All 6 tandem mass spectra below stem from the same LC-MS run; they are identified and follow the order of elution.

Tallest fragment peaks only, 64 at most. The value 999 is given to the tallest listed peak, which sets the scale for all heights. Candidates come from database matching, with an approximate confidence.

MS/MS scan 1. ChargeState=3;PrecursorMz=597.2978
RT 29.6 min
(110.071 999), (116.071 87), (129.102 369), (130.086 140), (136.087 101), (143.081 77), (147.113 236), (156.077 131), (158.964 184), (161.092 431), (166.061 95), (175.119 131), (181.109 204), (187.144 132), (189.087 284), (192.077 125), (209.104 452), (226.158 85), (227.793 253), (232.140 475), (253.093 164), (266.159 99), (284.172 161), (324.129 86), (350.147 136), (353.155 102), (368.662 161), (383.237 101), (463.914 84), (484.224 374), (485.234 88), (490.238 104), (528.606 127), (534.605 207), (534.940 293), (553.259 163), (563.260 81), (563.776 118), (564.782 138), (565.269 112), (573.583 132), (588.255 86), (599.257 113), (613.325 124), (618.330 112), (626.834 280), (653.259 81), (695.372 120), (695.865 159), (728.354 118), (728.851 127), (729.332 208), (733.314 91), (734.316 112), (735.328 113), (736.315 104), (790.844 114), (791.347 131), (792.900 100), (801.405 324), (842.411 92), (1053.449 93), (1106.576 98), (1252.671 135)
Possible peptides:
- TSPDHPKNDGKTEVHK | 90%
Mods: none | Mass error: -2.2 ppm | Matched intensity: 42% | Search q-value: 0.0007 | Taxon: Mus musculus
Explained peaks: 110.071 (H immonium), 161.092 (a2), 129.102 (y1-H2O), 801.405 (y14^2), 534.940 (y14^3 M+1), 189.087 (b2), 626.834 (y11^2), 147.113 (y1), 534.605 (y14^3), 284.172 (y2), 130.086 (y1-NH3), 350.147 (int PDH), 1252.671 (y11), 613.325 (y5), 695.372 (y12^2), 618.330 (y11-NH3^2), 383.237 (y3), 792.900 (y14-NH3^2), 266.159 (y2-H2O)

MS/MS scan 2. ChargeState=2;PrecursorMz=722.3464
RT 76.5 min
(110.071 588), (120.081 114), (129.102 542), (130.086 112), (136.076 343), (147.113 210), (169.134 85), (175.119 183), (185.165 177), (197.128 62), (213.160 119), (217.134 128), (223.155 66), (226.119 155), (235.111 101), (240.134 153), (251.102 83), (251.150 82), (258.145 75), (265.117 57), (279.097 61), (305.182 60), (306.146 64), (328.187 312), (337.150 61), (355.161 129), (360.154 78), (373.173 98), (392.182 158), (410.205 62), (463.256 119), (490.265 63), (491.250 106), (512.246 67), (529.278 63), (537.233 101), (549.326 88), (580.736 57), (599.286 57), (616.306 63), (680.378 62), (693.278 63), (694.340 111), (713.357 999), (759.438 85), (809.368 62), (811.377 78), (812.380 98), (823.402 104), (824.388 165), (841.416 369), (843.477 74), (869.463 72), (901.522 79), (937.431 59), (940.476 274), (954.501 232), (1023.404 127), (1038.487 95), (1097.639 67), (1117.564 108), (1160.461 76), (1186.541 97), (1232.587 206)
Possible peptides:
- EKDMPYFEVSAK | 90%
Mods: none | Mass error: +2.1 ppm | Matched intensity: 26% | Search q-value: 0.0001 | Taxon: Mus musculus
Explained peaks: 129.102 (y1-H2O), 136.076 (Y immonium), 940.476 (y8), 147.113 (y1), 240.134 (b2-H2O), 355.161 (b3-H2O), 1023.404 (b8-NH3), 120.081 (F immonium), 130.086 (y1-NH3), 373.173 (b3), 1186.541 (y10), 258.145 (b2), 305.182 (y3)

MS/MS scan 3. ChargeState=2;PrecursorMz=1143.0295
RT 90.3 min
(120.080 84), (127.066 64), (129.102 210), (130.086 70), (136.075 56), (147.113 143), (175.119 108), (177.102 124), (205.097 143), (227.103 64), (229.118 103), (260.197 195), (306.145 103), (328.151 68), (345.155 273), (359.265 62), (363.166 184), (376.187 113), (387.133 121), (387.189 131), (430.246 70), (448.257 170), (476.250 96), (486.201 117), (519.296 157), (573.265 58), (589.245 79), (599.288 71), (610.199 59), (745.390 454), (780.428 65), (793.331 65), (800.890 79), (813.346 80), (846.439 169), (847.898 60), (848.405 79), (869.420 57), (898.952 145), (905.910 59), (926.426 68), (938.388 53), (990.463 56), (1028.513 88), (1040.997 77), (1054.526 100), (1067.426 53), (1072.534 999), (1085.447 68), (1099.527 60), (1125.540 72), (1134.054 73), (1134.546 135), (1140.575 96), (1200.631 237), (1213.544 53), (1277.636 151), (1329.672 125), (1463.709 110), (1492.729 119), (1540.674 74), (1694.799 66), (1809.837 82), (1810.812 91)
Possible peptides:
- GFTGIDSDYEKPETPEC(cam)VLK | 99%
Mods: carbamidomethylation on C17 | Mass error: -5.5 ppm | Matched intensity: 74% | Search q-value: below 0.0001
Explained peaks: 1072.534 (y9), 745.390 (y6), 345.155 (b4-H2O), 1200.631 (y10), 129.102 (y1-H2O), 260.197 (y2), 363.166 (b4), 448.257 (a5), 846.439 (y7), 519.296 (y4), 147.113 (y1), 205.097 (b2), 387.189 (int TGID), 1329.672 (y11), 177.102 (a2), 387.133 (int PEC(cam)), 1492.729 (y12), 486.201 (int PEC(cam)V), 229.118 (int ID), 306.145 (b3), 1054.526 (y9-H2O), 476.250 (b5), 120.080 (F immonium), 848.405 (y14^2 M+1), 1040.997 (y18^2), 1540.674 (b14), 599.288 (int PEC(cam)VL), 130.086 (y1-NH3), 1085.447 (b10), 328.151 (int PET), 1694.799 (y14), 793.331 (b8), 227.103 (int PE), 359.265 (y3), 847.898 (y14^2), 573.265 (b6-H2O), 136.075 (Y immonium), 990.463 (y17^2), 1067.426 (b10-H2O), 1213.544 (b11), 938.388 (b9-H2O)

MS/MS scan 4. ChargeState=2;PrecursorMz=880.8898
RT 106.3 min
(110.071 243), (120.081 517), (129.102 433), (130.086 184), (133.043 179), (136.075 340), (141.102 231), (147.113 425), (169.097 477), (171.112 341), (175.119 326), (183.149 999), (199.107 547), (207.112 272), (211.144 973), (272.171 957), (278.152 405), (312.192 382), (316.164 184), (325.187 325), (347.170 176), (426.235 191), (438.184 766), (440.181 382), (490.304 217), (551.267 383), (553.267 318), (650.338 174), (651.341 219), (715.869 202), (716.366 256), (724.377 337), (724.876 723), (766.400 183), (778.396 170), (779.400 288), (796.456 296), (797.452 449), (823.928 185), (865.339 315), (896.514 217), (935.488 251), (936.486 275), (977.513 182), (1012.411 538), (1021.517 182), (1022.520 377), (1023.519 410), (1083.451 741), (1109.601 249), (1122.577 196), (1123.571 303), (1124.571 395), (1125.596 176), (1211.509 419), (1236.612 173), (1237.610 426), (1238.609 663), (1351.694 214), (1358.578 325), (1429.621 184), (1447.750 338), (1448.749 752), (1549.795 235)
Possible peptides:
- SFPAFQAFC(cam)ETQGDR | 99%
Mods: carbamidomethylation on C9 | Mass error: +1.5 ppm | Matched intensity: 17% | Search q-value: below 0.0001 | Taxon: Mus musculus
Explained peaks: 1083.451 (y9), 1012.411 (y8), 120.081 (F immonium), 1211.509 (y10), 175.119 (y1), 1358.578 (y11), 865.339 (y7), 207.112 (a2), 1429.621 (y12), 133.043 (C(cam) immonium), 347.170 (y3)
Likely also present: IPTPLNTSGVQVIC(cam)MK, charge 2, m/z 879.47; its peaks: 147.113 (y1), 211.144 (b2), 278.152 (y2), 312.192 (b3), 438.184 (y3), 551.267 (y4), 650.338 (y5), 778.396 (y6), 1021.517 (y9), 1236.612 (y11)

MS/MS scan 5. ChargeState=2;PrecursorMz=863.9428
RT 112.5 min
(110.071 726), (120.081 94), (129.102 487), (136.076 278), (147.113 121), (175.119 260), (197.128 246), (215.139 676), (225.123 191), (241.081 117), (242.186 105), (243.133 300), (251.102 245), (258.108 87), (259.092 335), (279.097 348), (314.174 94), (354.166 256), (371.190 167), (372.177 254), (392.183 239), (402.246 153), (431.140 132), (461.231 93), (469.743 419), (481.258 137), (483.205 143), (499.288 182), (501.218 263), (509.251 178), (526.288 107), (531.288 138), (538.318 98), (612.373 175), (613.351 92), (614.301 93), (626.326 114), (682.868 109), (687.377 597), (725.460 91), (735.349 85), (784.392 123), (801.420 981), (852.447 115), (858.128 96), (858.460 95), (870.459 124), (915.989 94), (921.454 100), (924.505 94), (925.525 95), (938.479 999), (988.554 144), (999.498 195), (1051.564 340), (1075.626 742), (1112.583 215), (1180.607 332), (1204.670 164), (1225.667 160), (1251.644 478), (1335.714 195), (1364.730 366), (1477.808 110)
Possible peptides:
- DYIMEPSIFNTLKR | 90%
Mods: none | Mass error: -2.9 ppm | Matched intensity: 17% | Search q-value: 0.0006 | Taxon: Mus musculus
Explained peaks: 1075.626 (y9), 279.097 (b2), 136.076 (Y immonium), 175.119 (y1), 251.102 (a2), 392.183 (b3), 1335.714 (y11), 1204.670 (y10), 538.318 (y9^2), 120.081 (F immonium)
Likely also present: EIEELKQELILAEIHNGVEQVR, charge 3, m/z 863.80; its peaks: 243.133 (b2), 372.177 (b3), 402.246 (y3), 501.218 (b4), 531.288 (y4), 614.301 (b5), 687.377 (y6), 801.420 (y7), 870.459 (b7), 938.479 (y8), 999.498 (b8), 1051.564 (y9), 1112.583 (b9), 1180.607 (y10), 1225.667 (b10), 1251.644 (y11), 1364.730 (y12), 1477.808 (y13)

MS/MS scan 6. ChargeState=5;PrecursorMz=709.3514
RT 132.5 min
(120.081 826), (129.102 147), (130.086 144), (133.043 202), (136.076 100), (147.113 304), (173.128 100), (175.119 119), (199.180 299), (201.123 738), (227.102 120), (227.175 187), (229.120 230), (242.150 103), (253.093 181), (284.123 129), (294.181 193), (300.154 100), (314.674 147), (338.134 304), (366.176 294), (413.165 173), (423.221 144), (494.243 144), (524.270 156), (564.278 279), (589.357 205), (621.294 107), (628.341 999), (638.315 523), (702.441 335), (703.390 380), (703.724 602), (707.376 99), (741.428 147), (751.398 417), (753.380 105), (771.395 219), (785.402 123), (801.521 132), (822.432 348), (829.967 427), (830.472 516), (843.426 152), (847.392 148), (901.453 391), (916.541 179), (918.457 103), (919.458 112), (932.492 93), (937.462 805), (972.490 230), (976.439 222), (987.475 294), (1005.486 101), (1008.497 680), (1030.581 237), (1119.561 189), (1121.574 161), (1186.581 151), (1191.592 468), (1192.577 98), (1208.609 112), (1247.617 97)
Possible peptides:
- DHLPTPGEEPLILMC(cam)GPPPMIQFAC(cam)LPNLER | 90%
Mods: carbamidomethylation on C15 and carbamidomethylation on C25 | Mass error: -0.7 ppm | Matched intensity: 31% | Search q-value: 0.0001 | Taxon: Mus musculus
Explained peaks: 628.341 (y5), 120.081 (F immonium), 901.453 (y7), 366.176 (b3), 564.278 (b5), 972.490 (y8), 976.439 (b9), 133.043 (C(cam) immonium), 1119.561 (y9), 253.093 (b2), 413.165 (int PGEE), 843.426 (y14^2), 1186.581 (b11), 847.392 (b8), 314.674 (y5^2), 741.428 (y6), 284.123 (int PGE), 175.119 (y1), 1247.617 (y10)

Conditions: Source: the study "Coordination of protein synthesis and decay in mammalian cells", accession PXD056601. Sample organism: Mus musculus. FASP digestion (TCEP reduction, iodoacetamide alkylation, trypsin/LysC), C18 StageTip desalting; nanoLC on 50 cm C18 column, 150 min gradient, Orbitrap Exploris 480, data-dependent HCD acquisition, label-free quantification. Cleaved with trypsin. The instrument was Orbitrap Exploris 480, and the fragmentation method was HCD.